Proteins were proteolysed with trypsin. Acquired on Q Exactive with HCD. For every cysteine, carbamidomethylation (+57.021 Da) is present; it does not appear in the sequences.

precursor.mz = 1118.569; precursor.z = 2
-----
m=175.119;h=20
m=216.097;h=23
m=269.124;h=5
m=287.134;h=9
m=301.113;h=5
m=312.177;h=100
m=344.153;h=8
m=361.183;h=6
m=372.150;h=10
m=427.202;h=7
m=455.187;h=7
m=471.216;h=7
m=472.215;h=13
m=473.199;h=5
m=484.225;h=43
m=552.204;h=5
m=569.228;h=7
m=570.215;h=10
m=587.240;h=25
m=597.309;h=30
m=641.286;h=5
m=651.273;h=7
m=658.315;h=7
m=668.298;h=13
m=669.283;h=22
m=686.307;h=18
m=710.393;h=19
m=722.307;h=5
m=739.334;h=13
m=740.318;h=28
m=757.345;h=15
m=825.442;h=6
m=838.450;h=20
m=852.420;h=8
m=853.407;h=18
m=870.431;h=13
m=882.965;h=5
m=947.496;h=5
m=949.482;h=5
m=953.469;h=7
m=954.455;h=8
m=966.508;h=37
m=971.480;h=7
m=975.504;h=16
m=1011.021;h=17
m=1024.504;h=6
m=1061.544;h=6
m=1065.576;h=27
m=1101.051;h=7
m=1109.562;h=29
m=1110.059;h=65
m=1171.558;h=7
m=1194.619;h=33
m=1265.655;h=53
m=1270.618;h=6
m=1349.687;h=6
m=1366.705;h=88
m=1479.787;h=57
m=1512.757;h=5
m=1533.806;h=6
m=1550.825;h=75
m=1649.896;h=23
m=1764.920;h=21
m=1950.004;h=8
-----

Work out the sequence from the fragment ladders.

With m/z 1118.569 and charge 2+, the precursor has a neutral mass of 2235.123 Da.

y series, reading in from the C-terminus, initial value water plus a proton (19.018):
y1 175.119: +156.101 = R
y2 312.177: +137.058 = H
y3 427.202: +115.025 = D
y4 484.225: +57.023 = G
y5 597.309: +113.084 = L/I
y6 710.393: +113.084 = L/I
y7 838.450: +128.057 = Q
y8 966.508: +128.058 = Q
y9 1065.576: +99.068 = V
y10 1194.619: +129.043 = E
y11 1265.655: +71.036 = A
y12 1366.705: +101.050 = T
y13 1479.787: +113.082 = L/I
y14 1550.825: +71.038 = A
y15 1649.896: +99.071 = V
y16 1764.920: +115.024 = D
y18 1950.004: +185.084 = a gap, perhaps A + N, or G + Q
From: last y ion; to: whole peptide (MH+); difference: 286.13 = an unread stretch

b ions read from the N-terminal end; the starting point is a proton (1.007):
b2 216.097: +215.090 = a gap, perhaps N + T, or Q + S
b3 287.134: +71.037 = A
b4 344.153: +57.019 = G
b5 472.215: +128.062 = Q
b6 587.240: +115.025 = D
b7 686.307: +99.067 = V
b8 757.345: +71.038 = A
b9 870.431: +113.086 = L/I
b10 971.480: +101.049 = T
b12 1171.558: +200.078 = a gap, perhaps A + E
b13 1270.618: +99.060 = V

Combined: [gap 215.090]AGQDVALTAEVQQLLGDHR. These steps give only the mass of each gap. L stands for leucine or isoleucine, which have the same mass.

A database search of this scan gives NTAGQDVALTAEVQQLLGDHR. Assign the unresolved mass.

NT accounts for the 215.090 gap (calc. 215.091).
Peptide mass: 2235.124 Da (calculated).

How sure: 0.99
Marked peaks: {"175.119": "y_1", "216.097": "b_2", "269.124": "b_3-H2O", "287.134": "b_3", "301.113": "internal GQD", "312.177": "y_2", "344.153": "b_4", "372.150": "internal AGQD", "427.202": "y_3", "455.187": "b_5-NH3", "472.215": "b_5", "484.225": "y_4", "569.228": "b_6-H2O", "570.215": "b_6-NH3", "587.240": "b_6", "597.309": "y_5", "658.315": "a_7", "668.298": "b_7-H2O", "669.283": "b_7-NH3", "686.307": "b_7", "710.393": "y_6", "739.334": "b_8-H2O", "740.318": "b_8-NH3", "757.345": "b_8", "825.442": "y_15++", "838.450": "y_7", "852.420": "b_9-H2O", "853.407": "b_9-NH3", "870.431": "b_9", "882.965": "y_16++", "949.482": "y_8-NH3", "953.469": "b_10-H2O", "954.455": "b_10-NH3", "966.508": "y_8", "971.480": "b_10", "975.504": "y_18++", "1011.021": "y_19++", "1024.504": "b_11-H2O", "1061.544": "y_20++", "1065.576": "y_9", "1109.562": "prec-H2O++", "1110.059": "prec-NH3++", "1171.558": "b_12", "1194.619": "y_10", "1265.655": "y_11", "1270.618": "b_13", "1349.687": "y_12-NH3", "1366.705": "y_12", "1479.787": "y_13", "1533.806": "y_14-NH3", "1550.825": "y_14", "1649.896": "y_15", "1764.920": "y_16", "1950.004": "y_18"}